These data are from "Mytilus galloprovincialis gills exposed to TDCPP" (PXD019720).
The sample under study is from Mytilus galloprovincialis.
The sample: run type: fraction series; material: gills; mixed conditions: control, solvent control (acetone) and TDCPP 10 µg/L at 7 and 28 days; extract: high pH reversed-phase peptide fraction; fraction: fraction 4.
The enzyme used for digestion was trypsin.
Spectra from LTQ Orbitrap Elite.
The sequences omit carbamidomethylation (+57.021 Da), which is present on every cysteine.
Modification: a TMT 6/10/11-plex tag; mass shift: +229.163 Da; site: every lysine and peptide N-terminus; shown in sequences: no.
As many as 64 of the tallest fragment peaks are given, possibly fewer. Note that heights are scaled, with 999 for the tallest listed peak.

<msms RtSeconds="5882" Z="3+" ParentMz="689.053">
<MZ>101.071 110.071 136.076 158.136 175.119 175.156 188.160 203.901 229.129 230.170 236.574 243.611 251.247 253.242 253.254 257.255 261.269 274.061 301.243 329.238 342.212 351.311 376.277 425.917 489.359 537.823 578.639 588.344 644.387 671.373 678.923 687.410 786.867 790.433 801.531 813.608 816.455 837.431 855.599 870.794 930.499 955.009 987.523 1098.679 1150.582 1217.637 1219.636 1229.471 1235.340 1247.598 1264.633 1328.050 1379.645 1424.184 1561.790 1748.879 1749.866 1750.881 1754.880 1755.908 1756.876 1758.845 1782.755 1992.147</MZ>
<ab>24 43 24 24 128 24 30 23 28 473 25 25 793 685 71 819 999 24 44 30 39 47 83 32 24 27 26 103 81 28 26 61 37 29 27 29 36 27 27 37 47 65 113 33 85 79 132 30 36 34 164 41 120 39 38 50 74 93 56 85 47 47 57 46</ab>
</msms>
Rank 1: VKDNYGNEVTQLAR
Confidence: 99%
Formula: C84[13C]8H151N23[15N]2O28 | Intensity explained: 23% | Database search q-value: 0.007 | Protein: Nuclear protein localization protein 4 homolog (MGAL_10B001544, A0A8B6H989) | Location: 435-448 | Observed mass: 2064.137 Da | Residues the ladder does not order: T10-A13
Fragment ions: 230.170 whole tag, 1264.633 y11, 175.119 y1, 1379.645 y12, 987.523 y9, 588.344 y5, 1150.582 y10, 687.410 y6, 930.499 y8, 301.243 a1, 342.212 y3-NH3, 816.455 y7, 1247.598 y11-NH3, 329.238 b1, 229.129 y2-NH3, 801.531 b3, 136.076 imm Y, 101.071 imm Q